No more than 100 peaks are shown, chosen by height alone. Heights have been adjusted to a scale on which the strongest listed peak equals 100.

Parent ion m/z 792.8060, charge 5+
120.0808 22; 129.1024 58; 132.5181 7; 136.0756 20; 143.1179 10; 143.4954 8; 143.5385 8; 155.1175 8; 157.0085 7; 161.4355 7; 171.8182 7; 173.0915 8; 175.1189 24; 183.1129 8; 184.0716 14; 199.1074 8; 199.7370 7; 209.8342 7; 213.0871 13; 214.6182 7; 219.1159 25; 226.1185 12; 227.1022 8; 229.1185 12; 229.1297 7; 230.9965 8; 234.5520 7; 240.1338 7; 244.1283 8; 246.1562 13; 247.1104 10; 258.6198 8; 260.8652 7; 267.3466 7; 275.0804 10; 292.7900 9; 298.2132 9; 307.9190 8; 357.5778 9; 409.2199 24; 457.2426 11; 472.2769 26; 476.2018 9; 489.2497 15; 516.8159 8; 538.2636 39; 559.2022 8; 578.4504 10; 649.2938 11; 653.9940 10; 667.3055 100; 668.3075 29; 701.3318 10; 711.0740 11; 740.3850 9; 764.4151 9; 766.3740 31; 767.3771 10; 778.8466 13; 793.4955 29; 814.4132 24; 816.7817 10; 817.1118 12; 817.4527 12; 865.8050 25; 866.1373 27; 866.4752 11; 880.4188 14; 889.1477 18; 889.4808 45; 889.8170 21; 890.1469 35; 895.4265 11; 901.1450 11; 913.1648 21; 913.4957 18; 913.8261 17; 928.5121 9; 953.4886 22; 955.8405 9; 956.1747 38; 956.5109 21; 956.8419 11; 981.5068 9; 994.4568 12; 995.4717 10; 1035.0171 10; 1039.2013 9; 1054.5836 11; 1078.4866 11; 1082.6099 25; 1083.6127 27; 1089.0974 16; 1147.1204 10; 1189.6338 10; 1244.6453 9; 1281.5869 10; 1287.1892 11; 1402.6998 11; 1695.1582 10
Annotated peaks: y1 +R at 175.1189, y2 +A at 246.1562, y3 +Y at 409.2199, y4 +E at 538.2636, y5 +E at 667.3055, y6 +V at 766.3740, y7 +N at 880.4188, y8 +N at 994.4568, b2 +M[+15.9949]V at 247.1104, b4 +KN at 489.2497, b6 +PD at 701.3318, b7 +I at 814.4132, b8(2+) +V at 457.2426, b21(3+) at 764.4151, b25(3+) at 889.1477, b27(3+) +AE at 955.8405, y2-NH3 at 229.1297, y5-H2O at 649.2938, y9-NH3 at 1078.4866, b2-CH4SO at 183.1129, a2 at 219.1159, Imm-F at 120.0808, Imm-Y at 136.0756, y5 isotope at 668.3075, y6 isotope at 767.3771, b25(3+) isotope at 889.4808, b25(3+) 2nd isotope at 889.8170, b25(3+) 3rd isotope at 890.1469
Putative IDs: {"M[+15.9949]VKNPDIVAGVAALKDHRPYVVGFAAETNNVEEYAR": "90%"}
Chemical formula: C175H275N49O54S; Calculated monoisotopic mass: 3959.0000 Da; Explained intensity: 40%; Bonds covered: 16 of 35; Neutral mass: 3958.994 Da; Stretches of unproven order: M1-V2, K3-N4, P5-D6, A9-V21, V22-A25, A26-E27

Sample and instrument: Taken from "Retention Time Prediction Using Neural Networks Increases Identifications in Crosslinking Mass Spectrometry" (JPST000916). Material from Escherichia coli was analysed. Experimental condition: material: Fanconi anaemia monoubiquitin ligase complex; extract: SCX fractionation; fraction: SCX 25 to 28. The peptides result from digestion with trypsin. Data were collected on Q Exactive.